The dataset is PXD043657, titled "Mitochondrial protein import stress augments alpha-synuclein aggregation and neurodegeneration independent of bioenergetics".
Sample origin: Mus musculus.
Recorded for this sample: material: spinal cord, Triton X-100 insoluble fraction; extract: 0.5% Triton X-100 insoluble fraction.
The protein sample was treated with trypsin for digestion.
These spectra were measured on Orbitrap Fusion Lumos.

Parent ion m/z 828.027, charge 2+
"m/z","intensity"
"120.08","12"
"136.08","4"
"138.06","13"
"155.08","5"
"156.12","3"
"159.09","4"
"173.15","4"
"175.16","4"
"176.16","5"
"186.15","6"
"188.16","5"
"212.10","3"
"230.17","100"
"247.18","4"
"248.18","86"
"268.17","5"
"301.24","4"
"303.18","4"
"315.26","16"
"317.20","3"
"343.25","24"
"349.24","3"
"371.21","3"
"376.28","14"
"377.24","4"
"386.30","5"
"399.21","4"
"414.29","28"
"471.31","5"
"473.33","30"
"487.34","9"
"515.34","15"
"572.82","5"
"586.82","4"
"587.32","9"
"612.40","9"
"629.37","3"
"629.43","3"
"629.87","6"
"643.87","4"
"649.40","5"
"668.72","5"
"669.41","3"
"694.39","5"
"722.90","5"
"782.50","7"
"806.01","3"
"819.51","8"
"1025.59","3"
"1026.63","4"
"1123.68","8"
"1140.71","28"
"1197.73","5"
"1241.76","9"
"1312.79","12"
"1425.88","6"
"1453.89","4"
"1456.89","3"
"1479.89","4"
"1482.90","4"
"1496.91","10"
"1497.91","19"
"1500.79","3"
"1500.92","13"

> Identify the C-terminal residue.
K, lysine.

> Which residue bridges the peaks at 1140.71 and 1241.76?
With a residue mass of 101.05, threonine (T) matches the gap of 101.05.

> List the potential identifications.
[TMT6plex]-LATPGLMIRPK[TMT6plex]
Certainty: 99%

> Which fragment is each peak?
{"tag ion": 230.17, "internal-PGL": 268.17, "a1": 315.26, "b1": 343.25, "y1": 376.28, "a2": 386.30, "internal-PGLM": 399.21, "b2": 414.29, "y2": 473.33, "a3": 487.34, "b3": 515.34, "y3": 629.43, "b5": 669.41, "b6": 782.50, "precursor-17^2": 819.51, "b8": 1026.63, "y8-17": 1123.68, "y8": 1140.71, "y9": 1241.76, "y10": 1312.79}

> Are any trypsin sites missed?
Count: 0.